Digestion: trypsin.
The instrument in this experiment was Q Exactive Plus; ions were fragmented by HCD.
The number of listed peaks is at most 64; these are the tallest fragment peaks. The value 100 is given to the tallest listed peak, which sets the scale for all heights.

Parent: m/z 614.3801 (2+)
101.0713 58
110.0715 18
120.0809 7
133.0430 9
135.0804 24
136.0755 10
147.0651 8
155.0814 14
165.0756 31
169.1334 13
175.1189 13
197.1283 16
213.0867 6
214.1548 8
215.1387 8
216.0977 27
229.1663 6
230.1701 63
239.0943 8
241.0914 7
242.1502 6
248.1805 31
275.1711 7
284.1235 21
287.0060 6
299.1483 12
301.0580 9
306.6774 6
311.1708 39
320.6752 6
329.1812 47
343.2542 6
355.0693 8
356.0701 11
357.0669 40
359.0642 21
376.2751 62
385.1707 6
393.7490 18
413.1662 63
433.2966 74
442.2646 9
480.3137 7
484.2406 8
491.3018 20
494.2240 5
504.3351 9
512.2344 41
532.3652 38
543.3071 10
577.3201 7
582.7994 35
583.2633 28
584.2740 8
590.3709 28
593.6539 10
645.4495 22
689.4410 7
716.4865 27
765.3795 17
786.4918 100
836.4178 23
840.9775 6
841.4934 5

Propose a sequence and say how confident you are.
ISQLPVVDK(+229.16)
Confidence in the match: 99%
Close rivals: none close

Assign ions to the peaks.
376.2751 y(1), 491.3018 y(2), 590.3709 y(3), 689.4410 y(4), 786.4918 y(5), 393.7490 y(5)++, 329.1812 b(3), 442.2646 b(4), 311.1708 b(3)-H2O, 101.0713 immonium Q, 230.1701 intact tag

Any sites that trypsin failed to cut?
Zero missed sites.